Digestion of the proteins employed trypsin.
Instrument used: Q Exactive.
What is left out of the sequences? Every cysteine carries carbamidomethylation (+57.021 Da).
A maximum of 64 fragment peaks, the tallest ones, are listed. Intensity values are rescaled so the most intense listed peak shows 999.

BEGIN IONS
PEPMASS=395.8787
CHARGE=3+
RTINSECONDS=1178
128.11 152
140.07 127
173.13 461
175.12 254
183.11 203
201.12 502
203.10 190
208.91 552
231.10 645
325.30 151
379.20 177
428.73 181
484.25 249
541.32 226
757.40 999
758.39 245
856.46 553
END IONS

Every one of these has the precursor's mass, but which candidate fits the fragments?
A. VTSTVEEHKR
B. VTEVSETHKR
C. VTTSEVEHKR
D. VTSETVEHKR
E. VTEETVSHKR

Option B, VTEVSETHKR. Matching b and y ions: 2 for A, 7 for B, 2 for C, 2 for D and 4 for E.

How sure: 99%
Annotated peaks:
175.12 y1
541.32 y4
757.40 y6
379.20 y6^2
856.46 y7
428.73 y7^2
201.12 b2
484.25 y8-18^2
183.11 b2-18
173.13 a2
203.10 internal-TE-28
231.10 internal-TE